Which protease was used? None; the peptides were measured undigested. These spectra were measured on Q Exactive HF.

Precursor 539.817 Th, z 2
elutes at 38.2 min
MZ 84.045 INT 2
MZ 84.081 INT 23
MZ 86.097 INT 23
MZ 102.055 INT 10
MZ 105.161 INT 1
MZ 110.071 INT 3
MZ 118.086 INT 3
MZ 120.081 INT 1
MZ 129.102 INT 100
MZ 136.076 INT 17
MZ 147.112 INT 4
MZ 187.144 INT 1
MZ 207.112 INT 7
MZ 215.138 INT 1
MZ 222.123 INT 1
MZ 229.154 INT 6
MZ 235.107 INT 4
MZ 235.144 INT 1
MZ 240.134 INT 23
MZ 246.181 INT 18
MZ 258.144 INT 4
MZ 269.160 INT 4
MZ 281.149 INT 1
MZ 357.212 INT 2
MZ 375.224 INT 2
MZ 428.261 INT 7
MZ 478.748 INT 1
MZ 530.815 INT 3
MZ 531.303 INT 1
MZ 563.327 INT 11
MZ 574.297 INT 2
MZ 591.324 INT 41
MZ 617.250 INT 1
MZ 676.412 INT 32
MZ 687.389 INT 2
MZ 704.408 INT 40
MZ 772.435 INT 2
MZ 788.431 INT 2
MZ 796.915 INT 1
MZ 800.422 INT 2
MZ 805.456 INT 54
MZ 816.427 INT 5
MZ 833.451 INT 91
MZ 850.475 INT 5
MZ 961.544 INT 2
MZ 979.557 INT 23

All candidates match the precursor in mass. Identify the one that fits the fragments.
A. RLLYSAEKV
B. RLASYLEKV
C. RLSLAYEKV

Choice B (RLASYLEKV). Match counts for b and y ions: 6 for A, 8 for B and 6 for C.

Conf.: very high, 99%
Labelled peaks: 833.451 (b7), 805.456 (a7), 591.324 (b5), 704.408 (b6), 676.412 (a6), 86.097 (immonium L/I), 240.134 (internal-EK-H2O), 84.081 (immonium K-NH3), 246.181 (y2), 136.076 (immonium Y), 563.327 (a5), 102.055 (immonium E), 428.261 (b4), 229.154 (y2-NH3), 816.427 (b7-NH3), 258.144 (internal-EK), 530.815 (prec-H2O^2), 118.086 (y1), 84.045 (immonium E-H2O), 961.544 (b8), 357.212 (y3-H2O), 574.297 (b5-NH3), 375.224 (y3), 531.303 (prec-NH3^2)